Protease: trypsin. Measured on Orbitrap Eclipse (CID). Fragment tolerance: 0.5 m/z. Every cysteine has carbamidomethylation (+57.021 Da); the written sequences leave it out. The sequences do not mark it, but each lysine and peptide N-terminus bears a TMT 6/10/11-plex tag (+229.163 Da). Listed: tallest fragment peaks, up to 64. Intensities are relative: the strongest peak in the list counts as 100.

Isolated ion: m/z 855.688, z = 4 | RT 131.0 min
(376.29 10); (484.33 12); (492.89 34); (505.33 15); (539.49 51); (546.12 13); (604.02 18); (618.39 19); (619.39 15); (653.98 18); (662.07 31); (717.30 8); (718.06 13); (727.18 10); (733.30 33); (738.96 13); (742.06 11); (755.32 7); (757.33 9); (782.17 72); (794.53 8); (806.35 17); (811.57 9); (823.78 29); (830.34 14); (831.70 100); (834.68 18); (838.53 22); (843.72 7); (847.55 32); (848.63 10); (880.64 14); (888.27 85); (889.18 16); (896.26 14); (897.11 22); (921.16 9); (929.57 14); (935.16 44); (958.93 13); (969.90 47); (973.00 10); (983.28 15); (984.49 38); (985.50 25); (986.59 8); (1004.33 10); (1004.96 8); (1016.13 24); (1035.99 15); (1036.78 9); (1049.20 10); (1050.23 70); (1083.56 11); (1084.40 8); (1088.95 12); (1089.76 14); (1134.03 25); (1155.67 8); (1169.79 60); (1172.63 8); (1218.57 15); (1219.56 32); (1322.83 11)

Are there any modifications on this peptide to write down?
No reportable modification.

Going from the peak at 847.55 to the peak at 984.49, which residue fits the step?
A gap of 136.94 fits histidine (H), residue mass 137.06.

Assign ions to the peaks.
  376.29 y1 +K
  505.33 y2 +E
  618.39 y3 +L
  733.30 y4 +D
  847.55 y5 +N
  984.49 y6 +H
  492.89 y6(2+)
  1083.56 y7 +V
  1322.83 y10 +PAA
  662.07 y10(2+)
  742.06 y11(2+) +C
  823.78 y12(2+) +Y
  929.57 y14(2+) +VI
  738.96 y17(3+) +VQE
  958.93 y22(3+)
  546.12 b3 +NSD
  539.49 b7(2+)
  604.02 b8(2+) +E
  717.30 b10(2+) +VQ
  831.70 b12(2+) +EV
  888.27 b13(2+) +I
  969.90 b14(2+) +Y
  1134.03 b17(2+) +CPA
  1218.57 b19(2+) +AV
  935.16 b22(3+) +HND
  830.34 y5-NH3
  782.17 b11(2+) or y18(3+)
  848.63 y5 isotope
  985.50 y6 isotope
  1084.40 y7 isotope

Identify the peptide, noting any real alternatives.
NSDRLFDEVQEVIYCPAAVHNDLEK [0.99]

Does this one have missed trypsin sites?
1, after R4.